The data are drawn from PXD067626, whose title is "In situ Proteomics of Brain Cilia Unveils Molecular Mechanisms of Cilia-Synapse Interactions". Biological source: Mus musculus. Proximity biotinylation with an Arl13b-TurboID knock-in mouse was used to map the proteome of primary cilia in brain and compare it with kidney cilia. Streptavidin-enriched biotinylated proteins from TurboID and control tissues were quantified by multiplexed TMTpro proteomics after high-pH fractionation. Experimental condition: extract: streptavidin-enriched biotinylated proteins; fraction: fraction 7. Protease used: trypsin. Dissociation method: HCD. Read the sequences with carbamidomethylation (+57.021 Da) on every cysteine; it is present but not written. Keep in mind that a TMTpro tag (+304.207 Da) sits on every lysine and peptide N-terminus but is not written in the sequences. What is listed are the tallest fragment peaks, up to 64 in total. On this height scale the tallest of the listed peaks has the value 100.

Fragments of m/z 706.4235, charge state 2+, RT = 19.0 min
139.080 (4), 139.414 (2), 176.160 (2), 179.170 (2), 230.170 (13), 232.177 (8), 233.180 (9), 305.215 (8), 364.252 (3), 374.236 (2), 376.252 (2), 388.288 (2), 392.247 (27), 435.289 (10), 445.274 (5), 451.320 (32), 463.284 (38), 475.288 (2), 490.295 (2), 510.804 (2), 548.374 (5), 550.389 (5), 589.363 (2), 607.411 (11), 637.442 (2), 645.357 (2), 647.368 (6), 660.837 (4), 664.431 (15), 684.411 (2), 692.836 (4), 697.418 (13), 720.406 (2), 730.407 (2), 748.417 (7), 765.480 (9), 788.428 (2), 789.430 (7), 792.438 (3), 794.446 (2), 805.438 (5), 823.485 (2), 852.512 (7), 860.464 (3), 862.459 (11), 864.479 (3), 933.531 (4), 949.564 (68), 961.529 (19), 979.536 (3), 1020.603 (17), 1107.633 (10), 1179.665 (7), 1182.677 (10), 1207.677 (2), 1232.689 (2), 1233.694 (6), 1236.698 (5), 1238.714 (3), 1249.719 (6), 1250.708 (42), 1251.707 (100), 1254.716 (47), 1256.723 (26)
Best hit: SAPSTGGVK
Conf.: almost certain
PTMs: only the fixed ones | Precursor mass error: -0.2 ppm | Share of listed intensity explained: 48% | Backbone bonds with an ion: 8 of 8 | Stretches of unproven order: none
Fragment assignments: [(305.215, "intact tag"), (364.252, "a1"), (374.236, "y5-H2O²⁺"), (392.247, "b1"), (435.289, "a2"), (445.274, "b2-H2O"), (451.320, "y1"), (463.284, "b2"), (475.288, "y7²⁺"), (510.804, "y8²⁺"), (550.389, "y2"), (607.411, "y3"), (647.368, "b4"), (664.431, "y4"), (697.418, "parent-H2O²⁺"), (730.407, "b5-H2O"), (748.417, "b5"), (765.480, "y5"), (805.438, "b6"), (852.512, "y6"), (862.459, "b7"), (933.531, "a8"), (949.564, "y7"), (961.529, "b8"), (1020.603, "y8")]